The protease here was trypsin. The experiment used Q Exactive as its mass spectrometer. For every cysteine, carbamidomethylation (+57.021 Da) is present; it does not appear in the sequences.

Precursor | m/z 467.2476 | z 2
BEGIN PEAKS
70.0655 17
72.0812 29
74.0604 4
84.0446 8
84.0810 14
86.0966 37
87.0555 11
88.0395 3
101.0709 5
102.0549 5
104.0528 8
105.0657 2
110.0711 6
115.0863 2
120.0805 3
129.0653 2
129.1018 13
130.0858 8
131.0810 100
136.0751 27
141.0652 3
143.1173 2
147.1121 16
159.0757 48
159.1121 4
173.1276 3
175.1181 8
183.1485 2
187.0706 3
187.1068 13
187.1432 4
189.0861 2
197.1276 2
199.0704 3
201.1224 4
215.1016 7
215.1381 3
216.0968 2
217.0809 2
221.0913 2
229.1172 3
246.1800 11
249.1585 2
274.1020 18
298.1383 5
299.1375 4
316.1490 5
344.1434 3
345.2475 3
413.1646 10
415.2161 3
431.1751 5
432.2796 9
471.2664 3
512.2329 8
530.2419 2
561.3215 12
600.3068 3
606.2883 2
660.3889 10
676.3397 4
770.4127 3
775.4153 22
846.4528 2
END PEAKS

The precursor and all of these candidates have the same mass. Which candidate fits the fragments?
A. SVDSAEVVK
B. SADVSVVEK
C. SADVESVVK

Choice C, SADVESVVK. Matched b and y fragment ions: 5 for A, 7 for B and 10 for C.

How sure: confident, 99%
Ion assignments: 72.0812 immonium V, 84.0446 immonium E-H2O, 84.0810 immonium K-NH3, 88.0395 immonium D, 102.0549 immonium E, 129.1018 y1-H2O, 130.0858 y1-NH3, 131.0810 a2, 141.0652 b2-H2O, 147.1121 y1, 159.0757 b2, 159.1121 SV-CO internal, 187.0706 AD internal, 187.1068 SV internal, 189.0861 ES-CO internal, 199.0704 ES-H2O internal, 201.1224 VE-CO internal, 215.1016 DV internal, 217.0809 ES internal, 229.1172 VE internal, 246.1800 y2, 274.1020 b3, 298.1383 VES-H2O internal, 316.1490 VES internal, 344.1434 DVE internal, 345.2475 y3, 415.2161 y8-NH3²⁺, 431.1751 DVES internal, 432.2796 y4, 561.3215 y5, 660.3889 y6, 775.4153 y7, 846.4528 y8